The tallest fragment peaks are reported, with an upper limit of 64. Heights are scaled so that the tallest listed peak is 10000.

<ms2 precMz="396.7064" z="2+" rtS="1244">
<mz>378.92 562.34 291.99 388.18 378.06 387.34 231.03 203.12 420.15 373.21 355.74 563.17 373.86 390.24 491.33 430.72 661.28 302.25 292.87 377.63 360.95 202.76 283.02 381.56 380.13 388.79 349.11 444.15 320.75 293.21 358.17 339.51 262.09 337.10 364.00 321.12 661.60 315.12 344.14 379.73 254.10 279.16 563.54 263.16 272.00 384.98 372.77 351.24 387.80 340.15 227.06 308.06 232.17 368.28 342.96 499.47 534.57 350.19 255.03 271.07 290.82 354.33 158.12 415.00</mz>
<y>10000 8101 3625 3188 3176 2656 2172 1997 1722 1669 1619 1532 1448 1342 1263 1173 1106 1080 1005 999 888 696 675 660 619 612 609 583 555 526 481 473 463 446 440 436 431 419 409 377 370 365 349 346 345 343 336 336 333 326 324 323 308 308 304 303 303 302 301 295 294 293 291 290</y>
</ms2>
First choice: MVAAASSR
ID confidence: 0.99
Modified residues: none; Molecular formula: C31H57N11O11S; Theoretical neutral mass: 791.3960 Da; Bonds covered: 6 of 7; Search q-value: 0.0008; Residues whose order the peaks leave open: S7-R8
Explained peaks:
y1-NH3	158.12
a2	203.12
b2	231.03
y2	262.09
b3	302.25
y3	349.11
b4	373.21
parent-H2O²⁺	388.18
y4	420.15
b5	444.15
y5	491.33
y6	562.34
y6 M+1	563.17
y7	661.28

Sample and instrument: Organism: Arabidopsis thaliana. The sample: strain: Col-0; material: seedlings; time: 12 days growth; extract: Strep-Tactin affinity purification of TST-AGO1 complexes. Digestion of the proteins employed trypsin. Tandem mass spectra were obtained on Orbitrap Fusion by means of CID fragmentation. The fragment scans are low resolution (about ±0.5 m/z).